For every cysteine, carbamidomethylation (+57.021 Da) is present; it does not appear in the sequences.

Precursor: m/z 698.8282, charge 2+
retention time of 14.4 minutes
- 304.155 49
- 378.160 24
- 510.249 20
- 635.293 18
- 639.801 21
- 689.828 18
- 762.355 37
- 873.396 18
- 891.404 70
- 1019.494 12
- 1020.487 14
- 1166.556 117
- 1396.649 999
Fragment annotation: 1396.649 is p+, 1166.556 is y9+, 891.404 is y7+, 304.155 is y2+, 762.355 is y6+, 378.160 is b3+, 639.801 is y10-NH3++, 510.249 is y8++, 635.293 is b5+, 689.828 is p-H2O++, 873.396 is y7-H2O+, 1019.494 is y8+
Proposed peptide: TEFKETELDER - probable
Mods: none
Formula: C59H93N15O24
Precursor error: -7.1 ppm
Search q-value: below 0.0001
Precursor neutral mass: 1395.642 Da

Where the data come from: Protease for the digest: trypsin.